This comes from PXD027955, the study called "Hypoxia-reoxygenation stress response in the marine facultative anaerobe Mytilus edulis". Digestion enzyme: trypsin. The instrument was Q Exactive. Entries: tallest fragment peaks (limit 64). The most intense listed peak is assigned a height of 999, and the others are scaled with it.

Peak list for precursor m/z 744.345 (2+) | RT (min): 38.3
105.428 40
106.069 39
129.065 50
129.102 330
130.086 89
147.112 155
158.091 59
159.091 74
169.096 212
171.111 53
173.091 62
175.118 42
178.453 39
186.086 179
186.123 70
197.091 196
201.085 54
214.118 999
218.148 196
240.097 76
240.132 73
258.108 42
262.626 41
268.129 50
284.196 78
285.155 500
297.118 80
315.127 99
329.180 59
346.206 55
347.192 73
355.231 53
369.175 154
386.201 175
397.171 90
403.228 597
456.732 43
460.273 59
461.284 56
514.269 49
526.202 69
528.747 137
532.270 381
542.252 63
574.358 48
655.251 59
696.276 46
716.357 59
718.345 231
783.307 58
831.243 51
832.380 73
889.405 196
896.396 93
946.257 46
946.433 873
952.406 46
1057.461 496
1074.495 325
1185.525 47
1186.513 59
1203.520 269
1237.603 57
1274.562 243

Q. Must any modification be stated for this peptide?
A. Nope.

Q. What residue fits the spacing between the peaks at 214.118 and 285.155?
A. A gap of 71.037 fits alanine (A), residue mass 71.037.

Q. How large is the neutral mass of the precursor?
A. Result 1486.675 Da; calc: (m/z − 1.00728) × 2.

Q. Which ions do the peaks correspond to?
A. 147.112 -> y1; 218.148 -> y2; 346.206 -> y3; 403.228 -> y4; 532.270 -> y5; 718.345 -> y6; 832.380 -> y7; 889.405 -> y8; 946.433 -> y9; 1074.495 -> y10; 1203.520 -> y11; 1274.562 -> y12; 214.118 -> b2; 285.155 -> b3; 542.252 -> b5; 129.102 -> y1-H2O; 130.086 -> y1-NH3; 329.180 -> y3-NH3; 386.201 -> y4-NH3; 514.269 -> y5-H2O; 1057.461 -> y10-NH3; 528.747 -> y10-H2O 2+; 1185.525 -> y11-H2O; 1186.513 -> y11-NH3; 197.091 -> b2-NH3; 268.129 -> b3-NH3; 397.171 -> b4-NH3; 186.123 -> a2; 158.091 -> internal NA-CO; 173.091 -> internal AE-CO; 186.086 -> internal NA; 201.085 -> internal AE; 240.097 -> internal EQ-H2O; 258.108 -> internal EQ; 297.118 -> internal NAE-H2O; 315.127 -> internal NAE; 159.091 -> W immonium

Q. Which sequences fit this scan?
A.
1) VNAEQGGNWEGQAK: 0.99

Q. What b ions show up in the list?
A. b2, b3 and b5.

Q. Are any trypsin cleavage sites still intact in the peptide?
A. Zero missed sites.